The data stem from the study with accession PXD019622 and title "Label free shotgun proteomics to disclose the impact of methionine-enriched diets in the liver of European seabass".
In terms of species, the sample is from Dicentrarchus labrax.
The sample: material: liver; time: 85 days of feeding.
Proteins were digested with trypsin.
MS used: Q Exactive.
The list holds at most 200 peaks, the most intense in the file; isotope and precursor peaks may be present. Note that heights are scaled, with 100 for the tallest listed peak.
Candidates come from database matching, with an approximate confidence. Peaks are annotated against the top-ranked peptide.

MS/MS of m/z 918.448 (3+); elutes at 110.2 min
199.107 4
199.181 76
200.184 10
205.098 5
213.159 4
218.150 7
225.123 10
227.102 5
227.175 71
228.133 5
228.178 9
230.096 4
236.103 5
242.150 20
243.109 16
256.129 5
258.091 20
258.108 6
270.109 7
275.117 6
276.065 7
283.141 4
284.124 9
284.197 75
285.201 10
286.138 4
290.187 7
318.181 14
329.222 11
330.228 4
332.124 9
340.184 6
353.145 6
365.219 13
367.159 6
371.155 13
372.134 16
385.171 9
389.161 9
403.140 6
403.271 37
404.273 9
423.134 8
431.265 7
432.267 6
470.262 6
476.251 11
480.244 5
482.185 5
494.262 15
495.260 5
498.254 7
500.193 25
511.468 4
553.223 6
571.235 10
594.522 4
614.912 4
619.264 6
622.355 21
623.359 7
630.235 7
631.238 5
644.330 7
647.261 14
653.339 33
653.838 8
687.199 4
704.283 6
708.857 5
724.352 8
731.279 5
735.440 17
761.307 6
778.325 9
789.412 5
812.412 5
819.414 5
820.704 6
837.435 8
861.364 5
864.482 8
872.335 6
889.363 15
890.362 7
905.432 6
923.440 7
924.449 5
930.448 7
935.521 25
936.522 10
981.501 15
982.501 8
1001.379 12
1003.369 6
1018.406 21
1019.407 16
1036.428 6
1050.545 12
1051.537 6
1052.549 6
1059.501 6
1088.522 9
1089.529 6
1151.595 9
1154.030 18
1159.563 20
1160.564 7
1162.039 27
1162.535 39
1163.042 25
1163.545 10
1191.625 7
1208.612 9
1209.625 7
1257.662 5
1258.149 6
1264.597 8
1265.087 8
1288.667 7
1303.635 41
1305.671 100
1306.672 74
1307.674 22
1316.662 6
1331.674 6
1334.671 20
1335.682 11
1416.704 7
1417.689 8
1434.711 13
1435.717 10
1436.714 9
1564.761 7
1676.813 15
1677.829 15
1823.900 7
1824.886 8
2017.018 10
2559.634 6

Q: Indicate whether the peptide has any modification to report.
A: Yes, it carries carbamidomethylation on C6.

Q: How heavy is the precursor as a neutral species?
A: 2752.322 Da, where the mass equals 3 times (m/z − 1.00728).

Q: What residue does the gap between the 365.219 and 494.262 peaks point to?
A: gap=129.043; residue=glutamate (E); residue mass=129.043

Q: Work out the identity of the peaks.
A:
218.150,y2+ +AK
365.219,y3+ +F
494.262,y4+ +E
622.355,y5+ +K
735.440,y6+ +I
864.482,y7+ +E
935.521,y8+ +A
1050.545,y9+ +D
1151.595,y10+ +T
1208.612,y11+ +G
1305.671,y12+ +P
653.339,y12++
1434.711,y13+ +E
1676.813,y16+ +GGQ
1162.039,y21++
227.175,b2+ +IL
284.197,b3+ +G
431.265,b4+ +F
930.448,b8+
476.251,y4-H2O+
644.330,y12-H2O++
1416.704,y13-H2O+
1417.689,y13-NH3+
708.857,y13-H2O++
1059.501,b9-H2O+
199.181,a2+
403.271,a4+
199.107,internal EP-CO
205.098,internal GF
227.102,internal EP
230.096,internal PC(+57.02)-CO
243.109,internal NQ
256.129,internal PGT
258.091,internal PC(+57.02)
258.108,internal QE
284.124,internal EPG
318.181,internal LGF
371.155,internal PGTD
372.134,internal PC(+57.02)N
385.171,internal EPGT
403.140,internal C(+57.02)NQ
500.193,internal PC(+57.02)NQ
571.235,internal PGTDAE
647.261,internal PC(+57.02)NQF
704.283,internal PC(+57.02)NQFG
200.184,a2+ isotope
228.178,b2+ isotope
285.201,b3+ isotope
404.273,a4+ isotope
623.359,y5+ isotope
653.838,y12++ isotope
936.522,y8+ isotope
1162.535,y21++ isotope
1163.042,y21++ 2nd isotope
1163.545,y21++ 3rd isotope
1209.625,y11+ isotope
1306.672,y12+ isotope
1307.674,y12+ 2nd isotope
1435.717,y13+ isotope
1436.714,y13+ 2nd isotope
1677.829,y16+ isotope

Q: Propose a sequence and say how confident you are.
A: ILGFPC(+57.02)NQFGGQEPGTDAEIKEFAK
How sure: very strong

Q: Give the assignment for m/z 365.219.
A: For m/z 365.219, the assignment is y3+: the last 3 residues (FAK), charge 1+.

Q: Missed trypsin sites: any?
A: Yes; the enzyme missed 1, after K21.

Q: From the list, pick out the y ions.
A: y2, y3, y4, y5, y6, y7, y8, y9, y10, y11, y12, y13, y16 and y21.